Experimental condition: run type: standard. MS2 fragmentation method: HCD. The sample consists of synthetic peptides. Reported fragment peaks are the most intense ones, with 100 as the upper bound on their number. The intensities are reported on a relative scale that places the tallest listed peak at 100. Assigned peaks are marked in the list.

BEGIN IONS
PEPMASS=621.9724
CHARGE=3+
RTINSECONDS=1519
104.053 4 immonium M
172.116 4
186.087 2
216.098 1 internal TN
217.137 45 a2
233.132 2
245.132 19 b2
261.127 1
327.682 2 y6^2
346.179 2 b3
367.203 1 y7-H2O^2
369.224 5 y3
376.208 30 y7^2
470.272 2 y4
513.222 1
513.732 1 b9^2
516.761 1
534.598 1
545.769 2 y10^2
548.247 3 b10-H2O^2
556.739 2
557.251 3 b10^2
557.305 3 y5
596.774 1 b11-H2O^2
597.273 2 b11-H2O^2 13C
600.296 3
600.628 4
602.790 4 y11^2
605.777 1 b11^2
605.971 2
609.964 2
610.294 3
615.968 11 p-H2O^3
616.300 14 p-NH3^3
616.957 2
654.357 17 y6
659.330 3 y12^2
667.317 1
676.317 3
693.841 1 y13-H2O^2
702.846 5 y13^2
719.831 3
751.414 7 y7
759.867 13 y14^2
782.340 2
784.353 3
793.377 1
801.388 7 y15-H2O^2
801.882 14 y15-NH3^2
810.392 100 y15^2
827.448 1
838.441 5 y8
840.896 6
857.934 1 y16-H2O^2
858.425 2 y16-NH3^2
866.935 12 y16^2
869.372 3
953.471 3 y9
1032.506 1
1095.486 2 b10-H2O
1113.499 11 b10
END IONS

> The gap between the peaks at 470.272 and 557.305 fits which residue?
Taking the difference yields 87.033, in agreement with serine (S), residue mass 87.032.

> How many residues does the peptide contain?
17 residues long.

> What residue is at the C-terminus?
R, arginine.

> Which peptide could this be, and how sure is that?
{"MITNSLNHDSPPSTPPR": "99%"}